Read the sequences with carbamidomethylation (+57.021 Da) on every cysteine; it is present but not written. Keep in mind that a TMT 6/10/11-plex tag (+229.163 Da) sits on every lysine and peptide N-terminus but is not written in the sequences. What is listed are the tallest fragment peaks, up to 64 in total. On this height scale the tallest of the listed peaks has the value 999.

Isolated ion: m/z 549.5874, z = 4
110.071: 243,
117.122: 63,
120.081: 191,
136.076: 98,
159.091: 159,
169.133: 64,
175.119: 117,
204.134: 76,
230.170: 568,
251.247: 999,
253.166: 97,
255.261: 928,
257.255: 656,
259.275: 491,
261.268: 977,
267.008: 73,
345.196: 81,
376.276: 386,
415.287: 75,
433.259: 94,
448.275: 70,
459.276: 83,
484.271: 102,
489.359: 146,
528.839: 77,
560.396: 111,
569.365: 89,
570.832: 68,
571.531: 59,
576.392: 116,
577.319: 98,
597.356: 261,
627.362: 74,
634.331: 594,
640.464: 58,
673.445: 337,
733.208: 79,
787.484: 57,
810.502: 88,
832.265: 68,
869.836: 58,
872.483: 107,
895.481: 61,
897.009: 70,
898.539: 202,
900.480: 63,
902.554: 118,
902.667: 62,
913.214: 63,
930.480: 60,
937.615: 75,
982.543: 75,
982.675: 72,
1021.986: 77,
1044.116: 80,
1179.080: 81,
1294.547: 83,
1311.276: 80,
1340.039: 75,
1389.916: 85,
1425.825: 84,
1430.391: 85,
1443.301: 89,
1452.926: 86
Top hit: DRLPVITDLRNPSLK (0.90)
Modifications: only the fixed ones | Chemical formula: C92[13C]8H173N25[15N]2O27 | Share of listed intensity explained: 20% | Observed mass: 2194.320 Da | Residues whose order the peaks leave open: R2-V5, I6-D8, L9-R10
Peak annotations: 230.170 = intact tag; 345.196 = b1; 376.276 = y1; 484.271 = b2-NH3; 489.359 = y2; 528.839 = y7 2+; 576.392 = y3; 597.356 = b3-NH3; 673.445 = y4; 787.484 = y5; 810.502 = b5

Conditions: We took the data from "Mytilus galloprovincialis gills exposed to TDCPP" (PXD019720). Material from Mytilus galloprovincialis was analysed. The sample: run type: fraction series; material: gills; mixed conditions: control, solvent control (acetone) and TDCPP 10 µg/L at 7 and 28 days; extract: high pH reversed-phase peptide fraction; fraction: fraction 7. Cleavage enzyme: trypsin. Acquired on LTQ Orbitrap Elite.